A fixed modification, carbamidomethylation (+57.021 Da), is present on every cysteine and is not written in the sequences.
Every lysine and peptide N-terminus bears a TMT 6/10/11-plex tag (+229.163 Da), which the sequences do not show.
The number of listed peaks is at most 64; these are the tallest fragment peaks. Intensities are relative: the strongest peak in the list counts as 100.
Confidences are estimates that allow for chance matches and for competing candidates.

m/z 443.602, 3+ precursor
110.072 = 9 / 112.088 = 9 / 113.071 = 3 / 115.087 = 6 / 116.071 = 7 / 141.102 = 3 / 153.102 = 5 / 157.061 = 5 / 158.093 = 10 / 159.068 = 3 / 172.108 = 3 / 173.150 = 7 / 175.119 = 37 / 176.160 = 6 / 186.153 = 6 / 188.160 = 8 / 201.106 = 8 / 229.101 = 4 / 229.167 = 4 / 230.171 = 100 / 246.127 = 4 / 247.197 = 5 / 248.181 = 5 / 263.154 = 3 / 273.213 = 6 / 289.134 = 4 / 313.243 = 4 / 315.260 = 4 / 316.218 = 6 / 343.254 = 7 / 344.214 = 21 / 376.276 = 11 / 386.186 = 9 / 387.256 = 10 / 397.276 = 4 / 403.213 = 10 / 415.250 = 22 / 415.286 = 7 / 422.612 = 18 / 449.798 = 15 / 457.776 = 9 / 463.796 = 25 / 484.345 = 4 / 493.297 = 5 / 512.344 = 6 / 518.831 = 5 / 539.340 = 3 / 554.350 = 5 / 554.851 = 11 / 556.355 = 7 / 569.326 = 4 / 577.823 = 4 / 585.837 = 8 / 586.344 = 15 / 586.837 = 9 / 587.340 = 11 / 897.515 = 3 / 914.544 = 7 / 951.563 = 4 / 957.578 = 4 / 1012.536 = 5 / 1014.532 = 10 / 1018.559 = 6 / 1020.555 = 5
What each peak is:
mz,ion
175.119,y1
403.213,y3
914.544,y6
457.776,y6++
493.297,y7++
344.214,b1
415.250,b2
569.326,b4
463.796,b5++
158.093,y1-NH3
289.134,y2-NH3
386.186,y3-NH3
897.515,y6-NH3
316.218,a1
387.256,a2
112.088,immonium R-NH3
230.171,intact tag
Candidate sequences:
* NAPGKPMR: confident, 99%
Explained intensity: 49%
Backbone bonds with an ion: 5 of 7
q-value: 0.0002
Source protein: Dystrophin (Dmd, P11531)
Species: Mus musculus
Residues the ladder does not order: P3-G4, P6-M7

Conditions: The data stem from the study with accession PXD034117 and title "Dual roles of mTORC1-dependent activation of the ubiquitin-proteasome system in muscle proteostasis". The sample was sourced from Mus musculus. Proteomics of mouse muscle with chronic mTORC1 stimulation through muscle-specific Tsc1 deletion, with or without PKB/Akt stimulation, compared with controls. The study tests how mTORC1 drives ubiquitin-proteasome system stimulation and muscle atrophy. Sample details: material: skeletal muscle. Peptides were generated by digestion with trypsin. Spectra were acquired on Q Exactive HF.